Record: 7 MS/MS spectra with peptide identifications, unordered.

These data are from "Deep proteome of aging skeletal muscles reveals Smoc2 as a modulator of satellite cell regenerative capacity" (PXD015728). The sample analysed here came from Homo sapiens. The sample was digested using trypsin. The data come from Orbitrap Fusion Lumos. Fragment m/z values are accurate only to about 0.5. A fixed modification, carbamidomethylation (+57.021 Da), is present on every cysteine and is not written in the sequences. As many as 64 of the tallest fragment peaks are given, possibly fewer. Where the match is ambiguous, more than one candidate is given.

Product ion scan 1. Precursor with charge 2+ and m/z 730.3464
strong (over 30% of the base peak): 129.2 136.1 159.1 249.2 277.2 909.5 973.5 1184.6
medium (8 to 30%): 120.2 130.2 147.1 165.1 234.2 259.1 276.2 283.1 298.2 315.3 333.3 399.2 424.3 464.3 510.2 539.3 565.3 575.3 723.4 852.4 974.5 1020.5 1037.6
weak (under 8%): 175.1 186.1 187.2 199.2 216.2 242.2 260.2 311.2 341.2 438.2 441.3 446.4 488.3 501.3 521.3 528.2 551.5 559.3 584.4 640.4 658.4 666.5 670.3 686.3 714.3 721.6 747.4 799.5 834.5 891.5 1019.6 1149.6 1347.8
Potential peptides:
1. GDWKPEGDEWLK, 90%
Mods: none | Calculated mass: 1458.6779 Da | Matched intensity: 22% | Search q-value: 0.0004
Identified fragments: 129.2 -> y1-H2O, 147.1 -> y1, 159.1 -> imm. W, 242.2 -> y2-H2O, 341.2 -> b3-H2O, 446.4 -> y3, 551.5 -> y9^2+, 575.3 -> y4, 584.4 -> b5, 721.6 -> precursor-H2O^2+, 747.4 -> y6, 973.5 -> y8, 974.5 -> y8 isotope

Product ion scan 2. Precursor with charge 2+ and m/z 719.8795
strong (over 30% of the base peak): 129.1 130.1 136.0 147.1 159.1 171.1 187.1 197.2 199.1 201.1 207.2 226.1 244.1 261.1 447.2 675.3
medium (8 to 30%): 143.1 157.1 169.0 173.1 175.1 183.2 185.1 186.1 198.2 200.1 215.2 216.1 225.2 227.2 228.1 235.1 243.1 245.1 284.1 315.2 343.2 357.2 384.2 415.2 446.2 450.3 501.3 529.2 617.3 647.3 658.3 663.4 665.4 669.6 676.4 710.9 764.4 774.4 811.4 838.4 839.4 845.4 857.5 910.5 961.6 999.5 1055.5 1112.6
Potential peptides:
1. TPQGPLAVPMWNK, 99%
Mods: none | Calculated mass: 1437.7439 Da | Matched intensity: 42% | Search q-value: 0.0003
Identified fragments: 129.1 -> y1-H2O, 147.1 -> y1, 159.1 -> imm. W, 171.1 -> a2, 199.1 -> b2, 243.1 -> y2-H2O, 244.1 -> y2-NH3, 261.1 -> y2, 384.2 -> b4, 447.2 -> y3, 647.3 -> b7-H2O, 658.3 -> y5-NH3, 665.4 -> b7, 669.6 -> y12^2+, 675.3 -> y5, 676.4 -> y5 isotope, 710.9 -> precursor-H2O^2+, 764.4 -> b8, 774.4 -> y6, 845.4 -> y7, 1055.5 -> y9, 1112.6 -> y10

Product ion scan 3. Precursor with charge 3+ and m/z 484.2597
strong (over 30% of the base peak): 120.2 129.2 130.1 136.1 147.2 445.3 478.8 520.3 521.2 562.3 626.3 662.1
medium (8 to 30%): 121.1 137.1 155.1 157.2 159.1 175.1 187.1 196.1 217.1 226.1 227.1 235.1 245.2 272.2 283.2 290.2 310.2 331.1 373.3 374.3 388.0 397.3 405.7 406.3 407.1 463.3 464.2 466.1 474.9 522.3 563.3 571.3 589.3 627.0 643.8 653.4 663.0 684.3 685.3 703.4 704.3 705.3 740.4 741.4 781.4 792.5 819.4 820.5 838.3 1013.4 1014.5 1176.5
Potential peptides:
1. KAGQERPSVTSYK, 99%
Mods: none | Calculated mass: 1449.7576 Da | Matched intensity: 34% | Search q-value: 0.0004
Identified fragments: 129.2 -> y1-H2O or b3^2+, 136.1 -> imm. Y, 147.2 -> y1, 310.2 -> y2, 397.3 -> y3, 562.3 -> b11-H2O^2+, 571.3 -> b11^2+, 626.3 -> y11^2+, 662.1 -> y12^2+, 684.3 -> y6, 685.3 -> y6 isotope, 781.4 -> y7

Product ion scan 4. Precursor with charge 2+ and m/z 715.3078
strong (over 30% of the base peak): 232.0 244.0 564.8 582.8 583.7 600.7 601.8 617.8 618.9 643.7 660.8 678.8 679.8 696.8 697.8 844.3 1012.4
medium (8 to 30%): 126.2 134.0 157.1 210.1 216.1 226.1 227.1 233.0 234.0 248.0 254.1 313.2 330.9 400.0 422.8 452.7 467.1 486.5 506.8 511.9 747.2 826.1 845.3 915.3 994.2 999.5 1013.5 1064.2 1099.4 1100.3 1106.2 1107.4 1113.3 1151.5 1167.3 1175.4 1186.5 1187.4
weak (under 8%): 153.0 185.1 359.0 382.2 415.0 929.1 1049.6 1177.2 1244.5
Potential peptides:
1. NESSPAPPDSDADK, 90%
Mods: none | Calculated mass: 1428.6005 Da | Matched intensity: 23% | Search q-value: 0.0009
Identified fragments: 216.1 -> a2, 226.1 -> b2-H2O, 244.0 -> b2, 313.2 -> b3-H2O, 330.9 -> b3, 400.0 -> b4-H2O, 422.8 -> y8^2+, 506.8 -> y10^2+, 747.2 -> y7, 844.3 -> y8, 845.3 -> y8 isotope, 915.3 -> y9, 1012.4 -> y10, 1013.5 -> y10 isotope, 1099.4 -> y11, 1100.3 -> y11 isotope, 1151.5 -> b12-NH3, 1186.5 -> y12

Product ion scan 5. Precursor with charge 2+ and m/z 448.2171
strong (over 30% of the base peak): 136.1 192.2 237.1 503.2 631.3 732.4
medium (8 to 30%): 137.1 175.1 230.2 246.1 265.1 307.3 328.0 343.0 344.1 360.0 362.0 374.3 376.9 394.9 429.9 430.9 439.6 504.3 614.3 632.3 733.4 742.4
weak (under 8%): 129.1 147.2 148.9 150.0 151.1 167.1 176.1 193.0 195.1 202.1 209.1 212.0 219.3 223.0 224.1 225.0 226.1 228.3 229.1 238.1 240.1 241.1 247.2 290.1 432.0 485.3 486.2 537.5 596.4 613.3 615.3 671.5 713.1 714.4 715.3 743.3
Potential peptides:
1. YTQEQAR, 99%
Mods: none | Calculated mass: 894.4195 Da | Matched intensity: 43% | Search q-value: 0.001
Identified fragments: 175.1 -> y1, 228.3 -> y2-H2O, 237.1 -> a2, 246.1 -> y2, 265.1 -> b2, 307.3 -> y5-H2O^2+, 374.3 -> y3, 485.3 -> y4-H2O, 503.2 -> y4, 504.3 -> y4 isotope, 613.3 -> y5-H2O, 614.3 -> y5-NH3, 615.3 -> y5-NH3 isotope, 631.3 -> y5, 714.4 -> y6-H2O, 732.4 -> y6, 733.4 -> y6 isotope

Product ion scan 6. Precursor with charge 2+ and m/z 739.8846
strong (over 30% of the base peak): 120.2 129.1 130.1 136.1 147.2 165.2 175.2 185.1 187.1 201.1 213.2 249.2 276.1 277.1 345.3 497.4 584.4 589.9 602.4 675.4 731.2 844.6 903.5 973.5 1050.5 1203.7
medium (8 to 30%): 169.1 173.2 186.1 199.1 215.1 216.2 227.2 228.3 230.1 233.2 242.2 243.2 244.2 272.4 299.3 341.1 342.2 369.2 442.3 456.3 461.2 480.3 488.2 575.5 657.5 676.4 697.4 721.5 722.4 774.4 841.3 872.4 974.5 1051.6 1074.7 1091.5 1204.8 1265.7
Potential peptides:
1. FQETEFLSPPRK, 99%
Mods: none | Calculated mass: 1477.7565 Da | Matched intensity: 29% | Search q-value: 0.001
Identified fragments: 129.1 -> y1-H2O, 147.2 -> y1, 276.1 -> b2, 480.3 -> y4-NH3, 488.2 -> b4-H2O, 497.4 -> y4, 584.4 -> y5, 602.4 -> y10^2+, 697.4 -> y6, 731.2 -> precursor-H2O^2+, 844.6 -> y7, 973.5 -> y8, 974.5 -> y8 isotope, 1074.7 -> y9, 1203.7 -> y10, 1204.8 -> y10 isotope

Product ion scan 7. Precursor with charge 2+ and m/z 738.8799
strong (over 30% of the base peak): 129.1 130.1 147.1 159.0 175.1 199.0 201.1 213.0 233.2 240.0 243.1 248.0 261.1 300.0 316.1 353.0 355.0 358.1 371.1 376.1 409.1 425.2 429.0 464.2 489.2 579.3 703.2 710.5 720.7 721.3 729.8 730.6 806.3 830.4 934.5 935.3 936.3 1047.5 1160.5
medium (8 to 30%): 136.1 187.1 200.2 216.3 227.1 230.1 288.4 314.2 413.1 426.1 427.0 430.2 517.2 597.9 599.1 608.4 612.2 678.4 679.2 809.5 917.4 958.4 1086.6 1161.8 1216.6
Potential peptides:
1. WELLQQVDTSTR picked at isotope +1, 90%
Mods: none | Calculated mass: 1474.7416 Da | Matched intensity: 21%
Identified fragments: 175.1 -> y1, 316.1 -> b2, 429.0 -> b3, 464.2 -> y4, 579.3 -> y5, 678.4 -> y6, 729.8 -> precursor-H2O^2+, 806.3 -> y7, 917.4 -> y8-NH3, 934.5 -> y8, 1047.5 -> y9, 1160.5 -> y10